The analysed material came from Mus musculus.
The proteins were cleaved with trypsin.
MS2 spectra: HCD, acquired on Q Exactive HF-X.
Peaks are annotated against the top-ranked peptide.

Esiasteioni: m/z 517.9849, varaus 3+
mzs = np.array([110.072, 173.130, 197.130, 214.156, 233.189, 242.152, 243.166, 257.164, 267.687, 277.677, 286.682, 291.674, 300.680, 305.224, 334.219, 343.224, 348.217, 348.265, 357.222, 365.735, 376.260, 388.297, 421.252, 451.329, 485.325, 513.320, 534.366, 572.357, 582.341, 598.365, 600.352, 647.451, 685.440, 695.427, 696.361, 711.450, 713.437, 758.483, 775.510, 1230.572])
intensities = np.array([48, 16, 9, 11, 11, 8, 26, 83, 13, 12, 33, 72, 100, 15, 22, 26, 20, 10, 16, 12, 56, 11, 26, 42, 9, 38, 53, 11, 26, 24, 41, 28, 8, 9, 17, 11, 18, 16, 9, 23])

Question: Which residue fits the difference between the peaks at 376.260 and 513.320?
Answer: The spacing comes out at 137.060. That corresponds to histidine (H), residue mass 137.059.

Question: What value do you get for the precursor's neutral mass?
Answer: The calculation (m/z − 1.00728) × 3 returns 1550.933 Da.

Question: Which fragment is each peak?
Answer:
451.329: y1
598.365: y2
711.450: y3
376.260: b1
513.320: b2
257.164: b2++
600.352: b3
300.680: b3++
713.437: b4
357.222: b4++
421.252: b5++
534.366: y2-CH4SO
647.451: y3-CH4SO
775.510: y4-CH4SO
582.341: b3-H2O
291.674: b3-H2O++
695.427: b4-H2O
348.217: b4-H2O++
348.265: a1
485.325: a2
572.357: a3
685.440: a4
214.156: internal-IQ-CO
242.152: internal-IQ
110.072: immonium H

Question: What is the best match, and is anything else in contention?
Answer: [TMTpro]-AHSIQIM[Oxidation]K[TMTpro] [99%]